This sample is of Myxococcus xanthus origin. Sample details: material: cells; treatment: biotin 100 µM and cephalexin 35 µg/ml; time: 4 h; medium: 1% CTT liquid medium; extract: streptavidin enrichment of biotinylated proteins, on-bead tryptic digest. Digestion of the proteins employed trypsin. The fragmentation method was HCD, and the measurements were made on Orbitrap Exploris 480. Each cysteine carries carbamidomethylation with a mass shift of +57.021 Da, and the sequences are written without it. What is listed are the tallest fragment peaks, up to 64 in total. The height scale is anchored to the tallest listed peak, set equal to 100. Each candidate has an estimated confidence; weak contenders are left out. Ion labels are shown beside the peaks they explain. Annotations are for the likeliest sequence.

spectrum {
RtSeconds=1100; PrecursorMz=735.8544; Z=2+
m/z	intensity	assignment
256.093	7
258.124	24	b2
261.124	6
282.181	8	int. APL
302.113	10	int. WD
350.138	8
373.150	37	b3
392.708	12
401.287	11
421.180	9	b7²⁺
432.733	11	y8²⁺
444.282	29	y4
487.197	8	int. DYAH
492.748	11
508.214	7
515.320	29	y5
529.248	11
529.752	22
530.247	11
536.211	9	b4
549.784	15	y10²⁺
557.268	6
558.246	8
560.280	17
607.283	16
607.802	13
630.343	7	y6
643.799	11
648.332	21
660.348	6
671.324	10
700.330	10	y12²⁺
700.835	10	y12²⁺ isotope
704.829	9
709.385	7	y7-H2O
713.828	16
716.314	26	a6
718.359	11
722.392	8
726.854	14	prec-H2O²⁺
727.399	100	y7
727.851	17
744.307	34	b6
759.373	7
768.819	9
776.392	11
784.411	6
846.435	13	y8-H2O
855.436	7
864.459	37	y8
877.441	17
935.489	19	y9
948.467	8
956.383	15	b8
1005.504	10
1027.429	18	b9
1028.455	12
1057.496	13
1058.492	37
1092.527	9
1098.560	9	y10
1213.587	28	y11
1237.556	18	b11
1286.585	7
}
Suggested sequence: AWDYAHPDAPLSK [high, 99%]
Mods: none
Theoretical neutral mass: 1469.6939 Da
Mass error: +0.2 ppm
Matched intensity: 57%
Protein: Molecular chaperone DnaK (BHS09_26750, A0AAE6KUI2)
Taxon: Myxococcus xanthus
Residues the ladder does not order: P10-L11, S12-K13
Further peaks fit a co-eluting peptide: HPDHAILAEESGATQGTDSLR [z=3] - 558.246 -> b5 | 648.332 -> y6 | 671.324 -> b6 | 776.392 -> y7 | 784.411 -> b7 | 877.441 -> y8 | 1092.527 -> y11